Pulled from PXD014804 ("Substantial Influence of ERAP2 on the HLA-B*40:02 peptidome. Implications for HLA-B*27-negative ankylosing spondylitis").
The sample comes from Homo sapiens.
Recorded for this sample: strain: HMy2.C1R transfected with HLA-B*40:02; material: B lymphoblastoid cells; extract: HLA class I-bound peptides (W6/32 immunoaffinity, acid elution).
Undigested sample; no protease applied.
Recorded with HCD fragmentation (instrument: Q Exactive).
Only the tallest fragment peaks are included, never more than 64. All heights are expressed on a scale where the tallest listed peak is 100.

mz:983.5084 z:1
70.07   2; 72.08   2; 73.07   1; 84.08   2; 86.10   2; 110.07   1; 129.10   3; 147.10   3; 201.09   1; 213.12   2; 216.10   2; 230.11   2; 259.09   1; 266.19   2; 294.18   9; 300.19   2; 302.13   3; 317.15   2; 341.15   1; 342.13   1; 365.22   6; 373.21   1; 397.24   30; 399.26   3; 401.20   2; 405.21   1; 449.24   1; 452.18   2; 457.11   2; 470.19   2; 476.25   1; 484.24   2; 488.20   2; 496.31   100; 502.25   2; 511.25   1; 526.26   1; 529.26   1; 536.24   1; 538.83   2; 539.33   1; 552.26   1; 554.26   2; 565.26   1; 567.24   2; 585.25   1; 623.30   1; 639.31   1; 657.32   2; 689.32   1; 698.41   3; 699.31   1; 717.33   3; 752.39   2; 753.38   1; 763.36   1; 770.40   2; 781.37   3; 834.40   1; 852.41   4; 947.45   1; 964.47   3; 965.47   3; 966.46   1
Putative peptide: EETQPPVAL
Probability: 99%
Elemental formula: C43H70N10O16
Calculated monoisotopic mass: 982.4971 Da
Error: +4.1 ppm
Bond coverage: 5 of 8
Order not shown by the fragments: T3-Q4, P6-V7
Fragment assignments:
  399.26 y4
  496.31 y5 +P
  259.09 b2 +EE
  488.20 b4 +TQ
  585.25 b5 +P
  781.37 b7 +PV
  852.41 b8 +A
  470.19 b4-H2O
  567.24 b5-H2O
  763.36 b7-H2O
  834.40 b8-H2O
  230.11 internal-TQ
  294.18 internal-PPV
  365.22 internal-PPVA
  70.07 imm(P)
  72.08 imm(V)
  86.10 imm(L/I)